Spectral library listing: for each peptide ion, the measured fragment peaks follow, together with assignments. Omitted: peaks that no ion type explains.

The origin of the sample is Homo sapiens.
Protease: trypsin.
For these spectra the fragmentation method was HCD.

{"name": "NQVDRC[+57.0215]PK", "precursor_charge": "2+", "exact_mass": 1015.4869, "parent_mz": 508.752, "peaks": [[129.102,3800,"y1-H2O+"],[130.086,1336,"y1-NH3+"],[147.113,4454,"y1+"],[226.083,3045,"b2-NH3+"],[226.155,886,"y2-H2O+"],[243.109,5314,"b2+"],[244.166,3065,"y2+"],[280.652,881,"y4++"],[387.700,1322,"y6++"],[442.725,1738,"y7-H2O++"],[443.218,2231,"y7-NH3++"],[451.730,2437,"y7++"],[500.238,4142,"precursor-NH3++"],[560.297,3315,"y4+"],[657.314,1504,"y5-H2O+"],[658.301,1492,"y5-NH3+"],[675.325,5711,"y5+"],[745.343,1409,"a6+"],[756.381,1261,"y6-H2O+"],[773.333,1598,"b6+"],[774.394,10000,"y6+"],[885.424,764,"y7-NH3+"],[902.447,748,"y7+"]]}
Confidence in the match: secure

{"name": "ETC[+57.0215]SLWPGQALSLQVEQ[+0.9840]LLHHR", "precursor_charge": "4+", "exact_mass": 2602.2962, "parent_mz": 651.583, "peaks": [[283.140,6125,"internal-PGQ"],[312.178,4250,"y2+"],[354.178,3227,"internal-PGQA"],[449.233,4901,"y3+"],[460.152,2084,"b4-H2O+"],[562.323,2712,"y4+"],[573.230,3236,"b5-H2O+"],[580.813,2737,"y9++"],[591.244,2012,"b5+"],[609.666,7913,"y16+++"],[637.354,2846,"y10++"],[675.406,2148,"y5+"],[680.870,8157,"y11++"],[737.414,6752,"y12++"],[759.308,3697,"b6-H2O+"],[772.931,9210,"y13++"],[777.320,3390,"b6+"],[804.449,2956,"y6+"],[828.450,4995,"y14-NH3++"],[836.962,3647,"y14++"],[865.474,6341,"y15++"],[913.994,10000,"y16++"],[1032.564,4837,"y8+"],[1160.621,2448,"y9+"]]}
Confidence in the match: secure

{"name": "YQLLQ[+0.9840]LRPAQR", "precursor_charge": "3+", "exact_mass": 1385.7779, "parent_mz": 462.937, "peaks": [[199.181,372,"internal-LL-CO"],[227.175,153,"internal-LL"],[275.102,529,"b2-NH3+"],[292.129,1278,"b2+"],[370.730,1691,"y6++"],[435.253,716,"y7++"],[471.268,891,"y4+"],[491.793,2460,"y8++"],[548.335,10000,"y9++"],[603.852,3855,"y10-NH3++"],[612.364,2783,"y10++"],[723.431,377,"y6-NH3+"],[852.469,665,"y7-NH3+"]]}
Confidence in the match: secure